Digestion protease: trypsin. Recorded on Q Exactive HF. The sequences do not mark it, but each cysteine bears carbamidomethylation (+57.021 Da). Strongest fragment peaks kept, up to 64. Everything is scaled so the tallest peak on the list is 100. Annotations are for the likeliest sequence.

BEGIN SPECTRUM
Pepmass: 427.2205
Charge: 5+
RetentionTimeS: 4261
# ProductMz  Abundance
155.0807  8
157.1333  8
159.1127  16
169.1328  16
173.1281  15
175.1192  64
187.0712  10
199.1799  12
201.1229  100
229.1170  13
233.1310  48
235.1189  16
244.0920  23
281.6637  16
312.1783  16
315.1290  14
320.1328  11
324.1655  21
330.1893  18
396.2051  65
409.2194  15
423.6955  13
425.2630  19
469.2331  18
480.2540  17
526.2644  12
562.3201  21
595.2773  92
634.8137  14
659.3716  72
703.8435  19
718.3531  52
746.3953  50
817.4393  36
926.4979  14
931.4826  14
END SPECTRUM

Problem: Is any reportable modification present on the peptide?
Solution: None.

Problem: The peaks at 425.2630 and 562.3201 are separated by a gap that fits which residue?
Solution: The interval measures 137.0571 and matches histidine (H), residue mass 137.0589.

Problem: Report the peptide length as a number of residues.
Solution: Residue count: 20.

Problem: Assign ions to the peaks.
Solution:
y1	175.1192
y2	312.1783
y3	425.2630
y4	562.3201
y4^2+	281.6637
y5	659.3716
y5^2+	330.1893
y6	746.3953
y7	817.4393
y7^2+	409.2194
y8	931.4826
y11^2+	634.8137
y12^3+	469.2331
b4	315.1290
y9-17^2+	526.2644
internal IS-28	173.1281
internal AD	187.0712
internal IS	201.1229
internal DI	229.1170
internal PH	235.1189
internal GAD	244.0920
internal SVH	324.1655

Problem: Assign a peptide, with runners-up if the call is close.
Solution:
#1 AGADIISVHAEHNASPHLHR - very strong, 99%

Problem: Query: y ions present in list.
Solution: y1, y2, y3, y4, y5, y6, y7, y8, y11 and y12.

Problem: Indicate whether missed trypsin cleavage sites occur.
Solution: None.